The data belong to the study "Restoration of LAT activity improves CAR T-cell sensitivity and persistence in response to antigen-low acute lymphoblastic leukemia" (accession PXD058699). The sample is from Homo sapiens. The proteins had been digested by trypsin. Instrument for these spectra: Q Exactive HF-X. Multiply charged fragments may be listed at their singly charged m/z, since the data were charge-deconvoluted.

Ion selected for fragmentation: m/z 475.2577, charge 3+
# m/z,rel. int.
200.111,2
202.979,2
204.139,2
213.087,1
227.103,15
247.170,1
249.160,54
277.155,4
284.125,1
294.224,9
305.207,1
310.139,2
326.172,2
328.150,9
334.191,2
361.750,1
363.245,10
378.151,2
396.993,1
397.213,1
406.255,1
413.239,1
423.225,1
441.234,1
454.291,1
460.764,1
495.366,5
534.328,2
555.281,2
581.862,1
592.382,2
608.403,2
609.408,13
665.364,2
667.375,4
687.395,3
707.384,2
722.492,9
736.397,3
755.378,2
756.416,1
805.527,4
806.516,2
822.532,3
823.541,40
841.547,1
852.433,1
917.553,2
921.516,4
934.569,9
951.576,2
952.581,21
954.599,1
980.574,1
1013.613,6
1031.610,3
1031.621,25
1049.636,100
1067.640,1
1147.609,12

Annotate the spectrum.
294.224 y2 +IR[Label:13C(6)], 707.384 y5 +NK[Label:2H(4)]S[Phospho], 921.516 y7 +TL, 1147.609 y9 +PE, 277.155 b2 +YI, 363.245 y3-H3PO4, 495.366 y4-H3PO4, 609.408 y5-H3PO4, 305.207 y5-H3PO4++, 722.492 y6-H3PO4, 361.750 y6-H3PO4++, 823.541 y7-H3PO4, 952.581 y8-H3PO4, 1049.636 y9-H3PO4, 581.862 y10-H3PO4++, 249.160 a2, 227.103 int. PE, 247.170 int. NK[Label:2H(4)], 310.139 int. PET-H2O, 328.150 int. PET, 441.234 int. IPET, 555.281 int. PETLN, 687.395 int. PETLNK[Label:2H(4)]

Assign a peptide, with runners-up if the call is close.
  YIPETLNK[Label:2H(4)]S[Phospho]IR[Label:13C(6)] (near certain, 99%)